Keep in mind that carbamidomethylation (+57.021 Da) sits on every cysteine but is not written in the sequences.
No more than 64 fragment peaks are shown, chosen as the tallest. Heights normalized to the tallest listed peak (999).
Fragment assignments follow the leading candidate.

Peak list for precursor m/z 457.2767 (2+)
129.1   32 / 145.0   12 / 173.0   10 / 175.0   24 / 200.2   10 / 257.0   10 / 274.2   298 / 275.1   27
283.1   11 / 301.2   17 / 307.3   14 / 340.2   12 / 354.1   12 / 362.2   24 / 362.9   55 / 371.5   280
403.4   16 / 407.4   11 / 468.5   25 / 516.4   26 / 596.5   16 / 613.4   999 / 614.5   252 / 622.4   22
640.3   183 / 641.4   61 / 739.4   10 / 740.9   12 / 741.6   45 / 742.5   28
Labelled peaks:
| m/z | ion |
|---|---|
| 175.0 | y(1) +R |
| 274.2 | y(2) +V |
| 516.4 | y(4) +LE |
| 613.4 | y(5) +P |
| 741.6 | y(6) +K |
| 371.5 | y(6)^2+ |
| 640.3 | b(6) |
| 622.4 | b(6)-H2O |
| 614.5 | y(5) isotope |
| 641.4 | b(6) isotope |
Shortlist:
1) TAKPLEVR (confidence 99%)
Mods: none
Elemental formula: C40H72N12O12
Calculated monoisotopic mass: 912.5393 Da
Precursor mass error: -0.5 ppm
Cleavages seen: 5 of 7
Source protein: Large ribosomal subunit protein uL16 (rplP, P14577)
Taxon: Bacillus subtilis
Neutral mass: 912.539 Da
Peptide ends: one end was not made by the enzyme

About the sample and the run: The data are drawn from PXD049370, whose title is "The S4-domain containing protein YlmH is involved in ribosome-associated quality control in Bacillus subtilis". Material from Bacillus subtilis subsp. subtilis str. 168 was analysed. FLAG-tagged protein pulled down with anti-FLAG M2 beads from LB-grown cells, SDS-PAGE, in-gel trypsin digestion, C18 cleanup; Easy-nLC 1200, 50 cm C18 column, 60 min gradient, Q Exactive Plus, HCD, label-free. Recorded for this sample: strain: 168; material: cells; medium: LB; extract: anti-FLAG affinity pull-down, in-gel tryptic digest. Peptides were generated by digestion with trypsin. The instrument was Q Exactive Plus. Fragments were measured at unit resolution, so match them within 0.5 m/z.